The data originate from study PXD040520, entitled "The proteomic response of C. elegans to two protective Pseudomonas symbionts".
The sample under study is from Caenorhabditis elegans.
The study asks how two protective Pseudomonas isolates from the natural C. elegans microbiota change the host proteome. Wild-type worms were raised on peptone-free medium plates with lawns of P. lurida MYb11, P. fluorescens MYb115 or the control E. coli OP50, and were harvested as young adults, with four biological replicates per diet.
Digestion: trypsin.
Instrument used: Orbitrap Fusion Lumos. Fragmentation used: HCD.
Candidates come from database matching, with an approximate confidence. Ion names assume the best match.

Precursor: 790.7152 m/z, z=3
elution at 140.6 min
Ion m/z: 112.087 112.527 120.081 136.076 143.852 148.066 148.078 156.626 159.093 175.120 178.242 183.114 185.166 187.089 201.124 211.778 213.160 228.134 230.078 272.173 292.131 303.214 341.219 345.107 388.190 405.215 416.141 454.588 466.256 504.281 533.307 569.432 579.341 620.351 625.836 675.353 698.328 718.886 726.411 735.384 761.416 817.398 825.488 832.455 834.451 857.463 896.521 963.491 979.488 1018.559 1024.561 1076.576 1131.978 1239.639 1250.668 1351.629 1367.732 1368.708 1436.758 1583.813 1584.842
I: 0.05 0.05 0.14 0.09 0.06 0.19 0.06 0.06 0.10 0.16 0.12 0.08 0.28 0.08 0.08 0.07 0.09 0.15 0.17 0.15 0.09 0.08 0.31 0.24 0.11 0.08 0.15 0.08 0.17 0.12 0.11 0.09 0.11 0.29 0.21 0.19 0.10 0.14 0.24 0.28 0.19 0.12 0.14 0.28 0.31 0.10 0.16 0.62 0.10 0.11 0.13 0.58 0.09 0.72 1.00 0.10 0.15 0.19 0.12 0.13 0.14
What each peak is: 112.087 is imm(R-17), 120.081 is imm(F), 159.093 is imm(W), 175.120 is y1, 230.078 is b2, 272.173 is y2, 345.107 is b3, 416.141 is b4, 466.256 is y4, 504.281 is y9-17(2+), 579.341 is y5, 625.836 is y11(2+), 718.886 is y12(2+), 726.411 is y6, 825.488 is y7, 896.521 is y8, 1024.561 is y9, 1250.668 is y11, 1436.758 is y12, 1583.813 is y13
Possible peptides:
* NDDAANSVFWPEQAVFLGHPR (confidence 0.99)
Elemental formula: C107H152N30O32 | Backbone bonds with an ion: 14 of 20 | From protein: Glutamate--cysteine ligase (gcs-1, Q20117) | Position in protein: 168-188 | Organism: Caenorhabditis elegans | Observed mass: 2369.124 Da